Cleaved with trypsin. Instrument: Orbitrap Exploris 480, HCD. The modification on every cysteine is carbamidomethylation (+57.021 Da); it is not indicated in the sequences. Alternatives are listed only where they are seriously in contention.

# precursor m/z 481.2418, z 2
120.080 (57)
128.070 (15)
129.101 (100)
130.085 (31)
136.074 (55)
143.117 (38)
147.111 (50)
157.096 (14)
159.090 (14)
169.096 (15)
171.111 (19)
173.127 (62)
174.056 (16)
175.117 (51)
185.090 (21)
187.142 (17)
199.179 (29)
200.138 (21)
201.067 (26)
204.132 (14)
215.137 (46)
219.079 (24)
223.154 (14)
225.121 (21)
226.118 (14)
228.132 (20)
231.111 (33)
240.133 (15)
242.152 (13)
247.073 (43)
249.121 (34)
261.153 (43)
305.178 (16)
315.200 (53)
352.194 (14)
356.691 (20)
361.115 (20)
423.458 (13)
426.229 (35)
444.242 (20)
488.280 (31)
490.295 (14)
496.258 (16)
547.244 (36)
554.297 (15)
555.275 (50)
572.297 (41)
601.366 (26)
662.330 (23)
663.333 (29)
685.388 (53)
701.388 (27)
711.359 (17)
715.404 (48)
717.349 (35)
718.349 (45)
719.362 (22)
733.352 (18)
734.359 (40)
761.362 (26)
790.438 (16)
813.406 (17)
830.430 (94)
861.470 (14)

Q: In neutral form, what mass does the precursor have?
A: Neutral mass: 960.469 Da; formula: (m/z − 1.00728) × 2.

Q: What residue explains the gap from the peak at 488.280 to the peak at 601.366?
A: Difference 113.086, in line with leucine or isoleucine (L/I) (residue mass 113.084).

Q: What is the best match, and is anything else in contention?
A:
1. MDNLNLNK: 99%

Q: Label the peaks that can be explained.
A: [(147.111, "y(1)"), (261.153, "y(2)"), (488.280, "y(4)"), (601.366, "y(5)"), (715.404, "y(6)"), (830.430, "y(7)"), (247.073, "b(2)"), (361.115, "b(3)"), (129.101, "y(1)-H2O"), (130.085, "y(1)-NH3"), (813.406, "y(7)-NH3"), (219.079, "a(2)")]

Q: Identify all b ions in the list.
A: b2 and b3.

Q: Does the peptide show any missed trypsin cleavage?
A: No missed sites.

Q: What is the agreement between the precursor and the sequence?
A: Theory gives m/z 481.2422; the error is then -0.9 ppm.